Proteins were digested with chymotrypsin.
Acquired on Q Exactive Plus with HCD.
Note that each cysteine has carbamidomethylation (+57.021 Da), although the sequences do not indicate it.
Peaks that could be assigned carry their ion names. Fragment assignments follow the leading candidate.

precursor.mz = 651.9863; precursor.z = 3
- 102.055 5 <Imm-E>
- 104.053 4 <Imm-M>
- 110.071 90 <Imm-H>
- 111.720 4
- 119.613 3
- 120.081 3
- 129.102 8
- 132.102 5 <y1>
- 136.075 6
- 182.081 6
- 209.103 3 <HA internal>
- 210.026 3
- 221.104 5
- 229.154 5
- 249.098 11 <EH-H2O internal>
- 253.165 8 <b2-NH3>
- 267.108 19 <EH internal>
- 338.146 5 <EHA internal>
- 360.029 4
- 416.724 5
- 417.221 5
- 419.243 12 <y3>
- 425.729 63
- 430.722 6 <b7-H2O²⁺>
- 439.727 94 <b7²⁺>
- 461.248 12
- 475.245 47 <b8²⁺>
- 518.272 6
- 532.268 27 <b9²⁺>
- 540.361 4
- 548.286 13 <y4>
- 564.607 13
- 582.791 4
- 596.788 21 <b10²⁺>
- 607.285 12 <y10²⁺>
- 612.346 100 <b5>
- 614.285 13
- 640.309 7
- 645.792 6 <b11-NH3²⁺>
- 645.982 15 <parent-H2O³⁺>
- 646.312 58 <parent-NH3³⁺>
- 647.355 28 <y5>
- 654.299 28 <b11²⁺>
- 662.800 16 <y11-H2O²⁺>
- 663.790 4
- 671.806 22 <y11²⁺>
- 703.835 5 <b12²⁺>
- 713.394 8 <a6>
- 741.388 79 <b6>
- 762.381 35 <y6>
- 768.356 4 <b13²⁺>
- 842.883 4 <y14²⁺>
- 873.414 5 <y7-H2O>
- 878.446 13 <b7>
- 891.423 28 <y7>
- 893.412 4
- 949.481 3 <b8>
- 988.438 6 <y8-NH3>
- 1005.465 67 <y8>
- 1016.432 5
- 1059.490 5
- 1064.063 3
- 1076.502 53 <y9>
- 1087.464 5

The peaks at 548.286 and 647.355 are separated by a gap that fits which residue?
Observed difference: 99.069. Matching residue: valine (V). Residue mass: 99.068.

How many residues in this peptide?
16 residues long.

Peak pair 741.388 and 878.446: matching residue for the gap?
Peak-to-peak difference 137.058; matches histidine (H), residue mass 137.059.

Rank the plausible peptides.
LRNIDEHANEDVERML
Probability: 99%
Other contenders: none close

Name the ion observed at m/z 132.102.
Assignment for m/z 132.102: y1, i.e. the last residue (L), charge 1+.